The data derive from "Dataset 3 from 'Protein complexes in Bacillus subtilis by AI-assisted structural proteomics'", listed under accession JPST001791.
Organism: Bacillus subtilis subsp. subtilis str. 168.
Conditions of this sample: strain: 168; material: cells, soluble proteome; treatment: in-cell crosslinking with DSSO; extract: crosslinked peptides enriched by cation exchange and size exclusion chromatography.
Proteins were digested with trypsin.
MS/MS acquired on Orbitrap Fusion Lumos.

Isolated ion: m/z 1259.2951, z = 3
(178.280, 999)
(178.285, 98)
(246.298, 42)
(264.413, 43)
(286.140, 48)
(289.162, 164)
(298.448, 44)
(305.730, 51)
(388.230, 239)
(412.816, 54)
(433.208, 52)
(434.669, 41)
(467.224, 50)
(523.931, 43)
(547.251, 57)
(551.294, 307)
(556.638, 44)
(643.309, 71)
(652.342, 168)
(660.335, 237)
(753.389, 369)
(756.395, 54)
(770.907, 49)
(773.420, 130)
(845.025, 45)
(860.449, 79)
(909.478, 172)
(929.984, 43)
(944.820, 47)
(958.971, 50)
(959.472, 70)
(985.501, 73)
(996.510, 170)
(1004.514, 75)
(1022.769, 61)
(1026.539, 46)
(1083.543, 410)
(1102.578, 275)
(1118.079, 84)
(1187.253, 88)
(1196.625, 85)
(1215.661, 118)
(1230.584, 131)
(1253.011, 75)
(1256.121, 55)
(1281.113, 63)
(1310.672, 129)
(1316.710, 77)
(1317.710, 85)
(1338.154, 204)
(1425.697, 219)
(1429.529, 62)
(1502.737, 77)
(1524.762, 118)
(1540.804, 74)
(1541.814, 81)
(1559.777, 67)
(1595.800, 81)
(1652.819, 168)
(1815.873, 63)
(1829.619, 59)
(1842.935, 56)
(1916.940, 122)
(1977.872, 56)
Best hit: EAVFNIISEVITGDNASVTYGAVDNLSSGVTTYVNR
Probability: 0.99
Chemical formula: C164H259N43O59 | Monoisotopic mass: 3774.8588 Da | Precursor error: +1.2 ppm | Backbone bonds with an ion: 19 of 35 | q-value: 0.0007 | Source protein: Fe-S cluster assembly protein SufD (sufD, A0A8I2B801)
Fragment matches: 286.140 (internal-AVD); 289.162 (y2); 388.230 (y3); 551.294 (y4); 652.342 (y5); 753.389 (y6); 909.478 (y8); 958.971 (y18++); 959.472 (y18++ 13C); 985.501 (b9-H2O); 996.510 (y9); 1083.543 (y10); 1102.578 (b10); 1196.625 (y11); 1215.661 (b11); 1230.584 (y24++); 1281.113 (y25++); 1310.672 (y12); 1316.710 (b12); 1317.710 (b12 13C); 1425.697 (y13); 1524.762 (y14); 1595.800 (y15); 1652.819 (y16); 1815.873 (y17); 1916.940 (y18)